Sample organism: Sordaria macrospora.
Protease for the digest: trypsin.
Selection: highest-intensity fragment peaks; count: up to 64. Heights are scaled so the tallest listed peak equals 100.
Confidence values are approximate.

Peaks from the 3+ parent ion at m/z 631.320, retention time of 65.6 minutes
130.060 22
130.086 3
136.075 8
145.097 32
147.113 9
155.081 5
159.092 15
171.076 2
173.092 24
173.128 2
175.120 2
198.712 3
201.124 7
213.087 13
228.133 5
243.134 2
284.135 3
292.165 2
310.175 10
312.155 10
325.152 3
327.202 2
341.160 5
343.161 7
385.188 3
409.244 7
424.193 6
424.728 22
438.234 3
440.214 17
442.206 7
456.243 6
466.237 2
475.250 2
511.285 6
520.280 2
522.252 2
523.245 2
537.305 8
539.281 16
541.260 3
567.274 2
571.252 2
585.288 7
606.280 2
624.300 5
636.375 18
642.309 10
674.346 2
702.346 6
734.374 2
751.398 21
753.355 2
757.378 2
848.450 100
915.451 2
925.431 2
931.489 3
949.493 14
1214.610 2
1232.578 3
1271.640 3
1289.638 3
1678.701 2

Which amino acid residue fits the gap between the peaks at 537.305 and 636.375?
The spacing of 99.070 matches valine (V), whose residue mass is 99.068.

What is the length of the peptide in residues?
Length: 17 residues.

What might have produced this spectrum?
TATSLEGPWTPDVQVYK (99%)

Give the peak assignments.
130.086 (y1-17), 136.075 (immonium Y), 145.097 (a2), 147.113 (y1), 155.081 (b2-18), 159.092 (immonium W), 173.092 (b2), 173.128 (int. SL-28), 201.124 (int. SL), 213.087 (int. PD), 228.133 (int. VQ), 243.134 (int. LE), 292.165 (y2-18), 310.175 (y2), 312.155 (int. PDV), 327.202 (int. VQV), 341.160 (int. GPW), 343.161 (b4-18), 385.188 (int. PWT), 409.244 (y3), 424.728 (y7^2+), 440.214 (int. PDVQ), 442.206 (int. GPWT), 456.243 (b5-18), 475.250 (y8^2+), 520.280 (y4-17), 537.305 (y4), 539.281 (int. PDVQV), 585.288 (b6-18), 636.375 (y5), 642.309 (b7-18), 702.346 (int. PDVQVY), 734.374 (y6-17), 751.398 (y6), 757.378 (b8), 848.450 (y7), 925.431 (b9-18), 931.489 (y8-18), 949.493 (y8), 1214.610 (y10-18), 1271.640 (y11-18), 1289.638 (y11)

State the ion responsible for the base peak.
The ion at m/z 848.450 is y7, corresponding to the last 7 residues (PDVQVYK), charge 1+.

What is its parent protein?
DUF4185 domain-containing protein (SMACR_03342, A0A8S8ZEL7), residues 364 to 380.

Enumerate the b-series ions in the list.
b2 and b8.

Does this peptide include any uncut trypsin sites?
No site was missed.